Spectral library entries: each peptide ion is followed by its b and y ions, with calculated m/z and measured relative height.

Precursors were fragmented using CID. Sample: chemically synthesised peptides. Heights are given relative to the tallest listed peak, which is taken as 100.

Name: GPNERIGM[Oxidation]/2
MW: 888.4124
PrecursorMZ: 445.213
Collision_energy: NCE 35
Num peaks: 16
155.081 13 b2
166.053 33 y1
223.075 72 y2
269.124 6 b3
334.180 2 b6 2+
336.159 61 y3
362.690 4 b7 2+
368.176 29 y6 2+
398.167 20 b4
416.703 56 y7 2+
492.260 55 y4
554.268 65 b5
621.302 61 y5
667.352 100 b6
724.374 51 b7
735.345 80 y6

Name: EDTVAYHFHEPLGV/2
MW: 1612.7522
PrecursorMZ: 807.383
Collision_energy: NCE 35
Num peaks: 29
245.077 1 b2
288.192 4 y3
346.124 4 b3
385.245 49 y4
408.680 3 b7 2+
445.193 1 b4
514.287 9 y5
516.230 4 b5
550.743 5 b9 2+
585.291 5 y10 2+
615.265 18 b10 2+
634.825 8 y11 2+
651.346 14 y6
663.791 25 b11 2+
679.293 5 b6
685.349 60 y12 2+
720.333 90 b12 2+
742.862 13 y13 2+
748.844 86 b13 2+
798.414 63 y7
816.352 7 b7
935.473 29 y8
963.421 12 b8
1098.537 26 y9
1100.480 31 b9
1169.574 28 y10
1229.522 100 b10
1268.642 3 y11
1326.575 1 b11

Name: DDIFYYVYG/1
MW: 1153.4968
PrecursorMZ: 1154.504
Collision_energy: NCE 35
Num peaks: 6
654.277 5 b5
664.298 1 y5
811.366 1 y6
817.340 22 b6
916.409 91 b7
1079.472 100 b8

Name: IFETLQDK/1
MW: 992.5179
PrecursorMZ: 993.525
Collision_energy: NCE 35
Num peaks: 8
390.198 25 y3
491.250 22 b4
503.282 23 y4
604.334 100 b5
732.393 14 b6
733.373 30 y6
847.420 34 b7
880.441 17 y7

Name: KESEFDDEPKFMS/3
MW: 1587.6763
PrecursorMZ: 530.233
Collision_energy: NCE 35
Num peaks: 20
305.157 6 y5 2+
368.661 1 b6 2+
426.175 4 b7 2+
427.192 2 y7 2+
474.219 4 b4
484.705 1 y8 2+
490.696 23 b8 2+
512.254 20 y4
603.270 4 b10 2+
609.307 13 y5
621.288 4 b5
622.761 2 y10 2+
676.804 16 b11 2+
730.798 2 y12 2+
736.315 6 b6
738.349 1 y6
742.324 100 b12 2+
851.342 6 b7
853.376 1 y7
980.384 6 b8

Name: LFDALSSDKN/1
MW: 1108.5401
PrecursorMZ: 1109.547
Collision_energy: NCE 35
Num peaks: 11
376.187 22 b3
447.224 31 b4
463.215 25 y4
550.247 78 y5
560.308 35 b5
647.340 25 b6
663.331 26 y6
734.368 100 y7
849.399 99 b8
977.494 38 b9
996.463 8 y9

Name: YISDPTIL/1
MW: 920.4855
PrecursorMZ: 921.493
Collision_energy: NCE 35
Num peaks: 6
443.286 19 y4
479.214 3 b4
558.313 3 y5
645.345 4 y6
677.314 12 b6
790.398 100 b7